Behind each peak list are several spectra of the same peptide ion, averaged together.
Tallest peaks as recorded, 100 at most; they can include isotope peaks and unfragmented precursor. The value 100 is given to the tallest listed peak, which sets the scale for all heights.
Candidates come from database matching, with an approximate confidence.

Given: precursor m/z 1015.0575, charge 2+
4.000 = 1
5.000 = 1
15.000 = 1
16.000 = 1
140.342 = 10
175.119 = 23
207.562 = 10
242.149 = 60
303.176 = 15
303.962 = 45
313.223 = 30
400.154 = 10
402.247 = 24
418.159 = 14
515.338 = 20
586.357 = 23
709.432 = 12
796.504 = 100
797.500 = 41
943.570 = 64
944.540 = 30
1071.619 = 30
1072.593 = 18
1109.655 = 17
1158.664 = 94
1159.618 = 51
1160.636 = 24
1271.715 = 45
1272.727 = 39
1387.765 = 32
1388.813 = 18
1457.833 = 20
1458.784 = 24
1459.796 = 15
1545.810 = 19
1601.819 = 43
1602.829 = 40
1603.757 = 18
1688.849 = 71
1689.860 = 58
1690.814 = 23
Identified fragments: 175.119 -> y1 +R, 303.176 -> y2 +Q, 402.247 -> y3 +V, 515.338 -> y4 +L, 586.357 -> y5 +A, 796.504 -> y7 +PI, 943.570 -> y8 +F, 1071.619 -> y9 +Q, 1158.664 -> y10 +S, 1271.715 -> y11 +L, 1457.833 -> y13 +AD, 1601.819 -> y15 +GS, 1688.849 -> y16 +S, 242.149 -> b3 +LAG, 797.500 -> y7+i, 1272.727 -> y11+i, 1602.829 -> y15+i, 1689.860 -> y16+i
Proposed peptide: LAGVSGSADLSQFPIALVQR
Certainty: near certain
Elemental formula: C90H149N25O28
Intensity explained: 66%
Cleavages seen: 14 of 19
Taxon: Escherichia coli

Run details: This one is from Escherichia coli. The method of fragmentation was HCD.